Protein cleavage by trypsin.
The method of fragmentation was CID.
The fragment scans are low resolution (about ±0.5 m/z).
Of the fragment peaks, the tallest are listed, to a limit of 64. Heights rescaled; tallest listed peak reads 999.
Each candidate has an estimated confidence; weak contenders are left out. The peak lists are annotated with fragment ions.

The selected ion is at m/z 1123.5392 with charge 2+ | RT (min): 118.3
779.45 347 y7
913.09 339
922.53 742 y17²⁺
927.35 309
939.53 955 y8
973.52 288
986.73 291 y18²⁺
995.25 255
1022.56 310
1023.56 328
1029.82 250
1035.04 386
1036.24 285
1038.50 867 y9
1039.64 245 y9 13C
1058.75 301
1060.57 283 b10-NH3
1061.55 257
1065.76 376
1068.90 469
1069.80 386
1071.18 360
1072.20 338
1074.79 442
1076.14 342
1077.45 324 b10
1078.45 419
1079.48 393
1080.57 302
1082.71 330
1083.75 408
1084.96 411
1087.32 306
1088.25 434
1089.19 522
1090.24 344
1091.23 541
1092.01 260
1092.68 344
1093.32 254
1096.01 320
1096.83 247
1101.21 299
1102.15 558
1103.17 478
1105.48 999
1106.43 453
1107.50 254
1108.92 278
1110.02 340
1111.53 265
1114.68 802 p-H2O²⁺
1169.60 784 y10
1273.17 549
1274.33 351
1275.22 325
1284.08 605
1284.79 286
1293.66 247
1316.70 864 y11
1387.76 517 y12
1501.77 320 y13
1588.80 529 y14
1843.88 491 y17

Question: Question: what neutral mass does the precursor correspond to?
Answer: Result 2245.064 Da; calc: (m/z − 1.00728) × 2.

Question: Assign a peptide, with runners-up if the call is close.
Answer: (-17.03)-QYKPSASNAFMVC(+57.02)GVLYATR [99%]

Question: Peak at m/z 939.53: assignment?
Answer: Peak at m/z 939.53, assigned y8: the last 8 residues (CGVLYATR), charge 1+.

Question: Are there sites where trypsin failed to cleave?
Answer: There are none.